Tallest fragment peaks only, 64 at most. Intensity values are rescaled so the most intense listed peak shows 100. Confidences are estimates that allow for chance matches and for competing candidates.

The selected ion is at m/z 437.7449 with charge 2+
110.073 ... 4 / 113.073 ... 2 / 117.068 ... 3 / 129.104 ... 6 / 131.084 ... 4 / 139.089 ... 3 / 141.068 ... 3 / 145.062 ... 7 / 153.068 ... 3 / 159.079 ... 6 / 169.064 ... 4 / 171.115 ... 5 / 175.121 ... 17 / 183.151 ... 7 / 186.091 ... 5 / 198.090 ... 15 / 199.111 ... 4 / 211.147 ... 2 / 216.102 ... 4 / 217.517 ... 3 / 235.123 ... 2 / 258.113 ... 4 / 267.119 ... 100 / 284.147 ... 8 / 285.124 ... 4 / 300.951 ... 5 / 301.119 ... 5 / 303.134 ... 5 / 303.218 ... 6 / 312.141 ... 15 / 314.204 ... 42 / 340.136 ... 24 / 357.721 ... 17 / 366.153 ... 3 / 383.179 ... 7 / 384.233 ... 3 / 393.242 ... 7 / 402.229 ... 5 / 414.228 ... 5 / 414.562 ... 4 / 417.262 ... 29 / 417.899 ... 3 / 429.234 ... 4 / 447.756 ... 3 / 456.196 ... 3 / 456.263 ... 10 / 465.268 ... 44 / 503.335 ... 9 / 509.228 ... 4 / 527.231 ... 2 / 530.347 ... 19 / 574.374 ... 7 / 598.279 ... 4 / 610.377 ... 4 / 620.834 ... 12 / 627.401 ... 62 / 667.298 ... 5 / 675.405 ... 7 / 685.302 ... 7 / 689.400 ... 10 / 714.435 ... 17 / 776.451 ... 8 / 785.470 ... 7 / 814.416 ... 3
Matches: {"ANDASIKR": 0.90}
PTMs: none; Elemental formula: C35H63N13O13; Calculated mass: 873.4668 Da; Precursor mass error: +9.6 ppm; Intensity explained: 11%; Bonds covered: 6 of 7; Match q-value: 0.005; Protein: FAD-dependent oxidoreductase (KII88_06195, A0AB35G018); Location: 144-151; Precursor neutral mass: 873.475 Da; Peptide ends: one end was not made by the enzyme; Order not fixed by the main ion series: S5-I6
Peaks accounted for:
110.073 ... 4 unassigned / 113.073 ... 2 unassigned / 117.068 ... 3 unassigned / 129.104 ... 6 unassigned / 131.084 ... 4 unassigned / 139.089 ... 3 unassigned / 141.068 ... 3 unassigned / 145.062 ... 7 unassigned / 153.068 ... 3 unassigned / 159.079 ... 6 unassigned / 169.064 ... 4 b2-17 / 171.115 ... 5 unassigned / 175.121 ... 17 y1 / 183.151 ... 7 unassigned / 186.091 ... 5 b2 / 198.090 ... 15 unassigned / 199.111 ... 4 unassigned / 211.147 ... 2 unassigned / 216.102 ... 4 unassigned / 217.517 ... 3 unassigned / 235.123 ... 2 unassigned / 258.113 ... 4 unassigned / 267.119 ... 100 unassigned / 284.147 ... 8 unassigned / 285.124 ... 4 unassigned / 300.951 ... 5 unassigned / 301.119 ... 5 b3 / 303.134 ... 5 unassigned / 303.218 ... 6 y2 / 312.141 ... 15 unassigned / 314.204 ... 42 unassigned / 340.136 ... 24 unassigned / 357.721 ... 17 unassigned / 366.153 ... 3 unassigned / 383.179 ... 7 unassigned / 384.233 ... 3 unassigned / 393.242 ... 7 unassigned / 402.229 ... 5 y7^2 / 414.228 ... 5 unassigned / 414.562 ... 4 unassigned / 417.262 ... 29 unassigned / 417.899 ... 3 unassigned / 429.234 ... 4 precursor-17^2 / 447.756 ... 3 unassigned / 456.196 ... 3 unassigned / 456.263 ... 10 unassigned / 465.268 ... 44 unassigned / 503.335 ... 9 y4 / 509.228 ... 4 unassigned / 527.231 ... 2 unassigned / 530.347 ... 19 unassigned / 574.374 ... 7 y5 / 598.279 ... 4 unassigned / 610.377 ... 4 unassigned / 620.834 ... 12 unassigned / 627.401 ... 62 unassigned / 667.298 ... 5 unassigned / 675.405 ... 7 unassigned / 685.302 ... 7 unassigned / 689.400 ... 10 y6 / 714.435 ... 17 unassigned / 776.451 ... 8 unassigned / 785.470 ... 7 unassigned / 814.416 ... 3 unassigned

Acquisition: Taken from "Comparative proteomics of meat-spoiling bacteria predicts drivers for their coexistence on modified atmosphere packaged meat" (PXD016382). Sample conditions: material: bacterial cells; medium: meat simulation medium; time: exponential growth phase. The proteins had been digested by trypsin. Mass spectrometer: Q Exactive HF-X. Fragmentation method: HCD.